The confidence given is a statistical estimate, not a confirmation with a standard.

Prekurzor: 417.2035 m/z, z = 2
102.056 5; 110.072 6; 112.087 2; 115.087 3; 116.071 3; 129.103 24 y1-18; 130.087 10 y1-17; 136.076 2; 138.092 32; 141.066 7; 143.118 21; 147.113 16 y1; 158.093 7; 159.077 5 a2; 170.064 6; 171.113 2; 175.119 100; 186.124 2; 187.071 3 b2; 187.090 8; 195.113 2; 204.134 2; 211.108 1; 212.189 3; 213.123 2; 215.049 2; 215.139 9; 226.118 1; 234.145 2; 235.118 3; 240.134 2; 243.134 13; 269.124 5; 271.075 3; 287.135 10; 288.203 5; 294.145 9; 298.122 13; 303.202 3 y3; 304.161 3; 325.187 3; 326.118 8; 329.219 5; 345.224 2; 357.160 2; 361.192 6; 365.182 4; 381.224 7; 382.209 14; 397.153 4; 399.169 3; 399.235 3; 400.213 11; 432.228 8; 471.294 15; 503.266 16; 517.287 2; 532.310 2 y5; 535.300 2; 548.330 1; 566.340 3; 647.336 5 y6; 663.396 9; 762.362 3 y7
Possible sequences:
1) ADDTQGVK	90%
Elemental formula: C33H56N10O15; Error: -0.3 ppm; Matched intensity: 14%; Bond coverage: 5 of 7; Protein: Arabinose metabolism transcriptional repressor (araR, P96711); Protein positions: 210-217; Organism: Bacillus subtilis; Precursor neutral mass: 832.392 Da

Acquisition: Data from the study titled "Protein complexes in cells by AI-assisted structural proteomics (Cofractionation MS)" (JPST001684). Organism(s): Bacillus subtilis subsp. subtilis str. 168. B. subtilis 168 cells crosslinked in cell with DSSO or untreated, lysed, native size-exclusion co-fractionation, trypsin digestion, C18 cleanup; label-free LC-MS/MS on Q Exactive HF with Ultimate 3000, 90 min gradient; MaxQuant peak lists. Sample conditions: strain: 168. The digest was prepared with trypsin.